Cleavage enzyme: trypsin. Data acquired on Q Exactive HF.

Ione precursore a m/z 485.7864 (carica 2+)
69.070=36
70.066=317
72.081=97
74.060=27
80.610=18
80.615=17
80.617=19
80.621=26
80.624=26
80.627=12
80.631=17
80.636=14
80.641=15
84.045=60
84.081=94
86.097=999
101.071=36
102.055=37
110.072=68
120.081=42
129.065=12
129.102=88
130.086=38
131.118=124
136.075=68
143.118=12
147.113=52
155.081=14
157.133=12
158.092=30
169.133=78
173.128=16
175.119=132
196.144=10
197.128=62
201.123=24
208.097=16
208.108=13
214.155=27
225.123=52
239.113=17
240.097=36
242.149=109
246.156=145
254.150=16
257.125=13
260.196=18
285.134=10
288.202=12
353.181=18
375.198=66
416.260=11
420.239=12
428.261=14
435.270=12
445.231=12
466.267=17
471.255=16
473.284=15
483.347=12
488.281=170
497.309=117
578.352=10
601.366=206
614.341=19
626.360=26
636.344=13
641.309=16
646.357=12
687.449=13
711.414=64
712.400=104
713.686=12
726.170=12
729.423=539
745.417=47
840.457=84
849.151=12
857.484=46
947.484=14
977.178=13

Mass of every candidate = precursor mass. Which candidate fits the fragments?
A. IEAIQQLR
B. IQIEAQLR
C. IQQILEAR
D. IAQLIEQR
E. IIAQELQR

C - IQQILEAR.

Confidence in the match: 99%
Peak identities: y1 +R = 175.119 | y2 +A = 246.156 | y3 +E = 375.198 | y4 +L = 488.281 | y5 +I = 601.366 | y6 +Q = 729.423 | y7 +Q = 857.484 | b2 +IQ = 242.149 | y1-NH3 = 158.092 | y4-NH3 = 471.255 | y6-H2O = 711.414 | y6-NH3 = 712.400 | y7-NH3 = 840.457 | y7-H2O++ = 420.239 | b2-NH3 = 225.123 | b3-NH3 = 353.181 | b4-NH3 = 466.267 | a2 = 214.155 | int QQ = 257.125 | immonium E-H2O = 84.045 | immonium L/I = 86.097 | immonium Q = 101.071 | immonium E = 102.055